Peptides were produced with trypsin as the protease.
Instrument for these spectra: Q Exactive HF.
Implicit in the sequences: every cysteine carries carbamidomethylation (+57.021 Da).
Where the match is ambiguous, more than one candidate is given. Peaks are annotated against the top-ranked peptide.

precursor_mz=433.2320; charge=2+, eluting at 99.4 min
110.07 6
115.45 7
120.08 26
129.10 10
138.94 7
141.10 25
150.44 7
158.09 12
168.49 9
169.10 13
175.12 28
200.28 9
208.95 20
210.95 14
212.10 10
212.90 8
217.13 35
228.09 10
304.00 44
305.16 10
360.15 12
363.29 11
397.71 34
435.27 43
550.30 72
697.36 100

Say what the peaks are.
175.12	y1 +R
435.27	y3 +LF
550.30	y4 +D
697.36	y5 +F
397.71	y6(2+) +P
169.10	b2 +AP
158.09	y1-NH3
305.16	y2-NH3
141.10	a2
360.15	internal PFD
120.08	immonium F

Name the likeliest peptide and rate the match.
APFDLFR
Est. probability: 0.99

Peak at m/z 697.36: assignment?
m/z 697.36 represents y5, namely the last 5 residues (FDLFR), charge 1+.